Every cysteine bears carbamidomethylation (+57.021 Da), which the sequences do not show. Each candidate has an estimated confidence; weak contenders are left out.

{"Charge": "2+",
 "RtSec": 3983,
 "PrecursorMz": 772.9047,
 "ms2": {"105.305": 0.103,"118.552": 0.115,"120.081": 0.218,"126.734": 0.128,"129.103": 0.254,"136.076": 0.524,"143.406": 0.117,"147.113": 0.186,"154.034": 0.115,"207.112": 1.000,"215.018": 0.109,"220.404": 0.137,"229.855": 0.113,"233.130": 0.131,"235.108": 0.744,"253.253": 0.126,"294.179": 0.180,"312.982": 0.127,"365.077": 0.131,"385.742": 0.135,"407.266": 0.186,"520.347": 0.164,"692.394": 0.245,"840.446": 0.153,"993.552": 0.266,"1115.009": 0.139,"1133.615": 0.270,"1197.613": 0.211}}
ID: AYLGM[Oxidation]STLGDLIFK (0.99)
Molecular formula: C71H113N15O21S | Theoretical neutral mass: 1543.7956 Da | Precursor error: -0.5 ppm | Taxon: Mus musculus | Measured neutral mass: 1543.795 Da | Residues whose order the peaks leave open: A1-Y2, G4-M5, S6-L8, G9-D10
Marked peaks: y_1 at 147.113, y_2 at 294.179, y_3 at 407.266, y_4 at 520.347, y_6 at 692.394, y_9 at 993.552, y_11 at 1197.613, b_2 at 235.108, y_1-H2O at 129.103, y_11-CH4SO at 1133.615, a_2 at 207.112, imm(F) at 120.081, imm(Y) at 136.076

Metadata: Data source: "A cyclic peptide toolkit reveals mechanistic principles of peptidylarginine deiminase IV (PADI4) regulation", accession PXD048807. Source species: Mus musculus. Experimental condition: strain: E14 mouse embryonic stem cells; material: cell lysate; genotype: stable expression of human PADI4; extract: cyclic peptide pull-down. Peptides were generated by digestion with trypsin. Fragmentation by HCD; spectra measured on Q Exactive.